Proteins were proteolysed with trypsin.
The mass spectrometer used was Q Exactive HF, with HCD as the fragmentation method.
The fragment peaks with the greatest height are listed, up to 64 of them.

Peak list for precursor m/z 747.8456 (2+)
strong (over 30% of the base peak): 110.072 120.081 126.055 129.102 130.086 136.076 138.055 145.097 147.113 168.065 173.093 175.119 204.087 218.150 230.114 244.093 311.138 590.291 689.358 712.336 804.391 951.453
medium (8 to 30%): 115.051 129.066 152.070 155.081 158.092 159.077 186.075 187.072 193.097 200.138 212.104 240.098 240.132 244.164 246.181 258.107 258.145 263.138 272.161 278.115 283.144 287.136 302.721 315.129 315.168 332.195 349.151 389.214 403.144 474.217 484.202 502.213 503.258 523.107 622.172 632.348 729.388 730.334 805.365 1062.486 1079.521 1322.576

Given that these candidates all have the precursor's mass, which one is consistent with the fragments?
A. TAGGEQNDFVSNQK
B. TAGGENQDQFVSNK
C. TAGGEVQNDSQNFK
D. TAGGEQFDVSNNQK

Pick D, TAGGEQFDVSNNQK. Looking at matched b and y ions, we get 8 for A, 6 for B, 6 for C and 11 for D.

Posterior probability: 99%
Peak labels: y1 147.113, y3 389.214, y4 503.258, y5 590.291, y6 689.358, y7 804.391, y8 951.453, y9 1079.521, b2 173.093, b3 230.114, b4 287.136, y1-H2O 129.102, y1-NH3 130.086, y2-NH3 258.145, y9-NH3 1062.486, b2-H2O 155.081, b3-H2O 212.104, a2 145.097, int. GGE 244.093, int. GEQ 315.129, imm. F 120.081